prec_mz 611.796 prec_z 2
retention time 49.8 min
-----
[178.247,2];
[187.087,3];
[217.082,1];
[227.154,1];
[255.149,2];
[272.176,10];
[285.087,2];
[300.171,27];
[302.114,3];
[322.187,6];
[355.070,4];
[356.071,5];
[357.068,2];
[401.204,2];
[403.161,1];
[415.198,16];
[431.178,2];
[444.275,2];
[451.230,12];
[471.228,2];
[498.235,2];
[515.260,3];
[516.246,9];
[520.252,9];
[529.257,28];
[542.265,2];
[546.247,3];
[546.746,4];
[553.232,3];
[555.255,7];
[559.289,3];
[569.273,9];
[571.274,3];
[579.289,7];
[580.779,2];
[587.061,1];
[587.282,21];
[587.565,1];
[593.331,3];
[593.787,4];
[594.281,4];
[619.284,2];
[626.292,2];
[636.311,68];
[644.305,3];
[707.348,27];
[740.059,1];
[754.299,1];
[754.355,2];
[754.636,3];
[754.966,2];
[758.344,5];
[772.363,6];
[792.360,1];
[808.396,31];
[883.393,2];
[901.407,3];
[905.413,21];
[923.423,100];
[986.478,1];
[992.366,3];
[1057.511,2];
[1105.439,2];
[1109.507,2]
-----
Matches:
  IWDTAGQERF | 50%
  LWDTAGQERF | 50%
Assigned peaks for the first candidate:
int. DT 217.082
a2 272.176
b2 300.171
int. WD 302.114
y2 322.187
int. WDT 403.161
b3 415.198
y3 451.230
int. GQER 471.228
b4-H2O 498.235
b4 516.246
b9-H2O²⁺ 520.252
b9²⁺ 529.257
y9-H2O²⁺ 546.247
y9-NH3²⁺ 546.746
y9²⁺ 555.255
a5 559.289
b5-H2O 569.273
y4 579.289
b5 587.282
y5-NH3 619.284
b6-H2O 626.292
y5 636.311
b6 644.305
y6 707.348
b7-H2O 754.355
b7 772.363
y7 808.396
b8-H2O 883.393
b8 901.407
y8-H2O 905.413
y8 923.423
b9 1057.511
y9 1109.507

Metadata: In terms of species, the sample is from Homo sapiens. The peptides under study were measured in the absence of a protease digestion step. The fragments were produced by CID.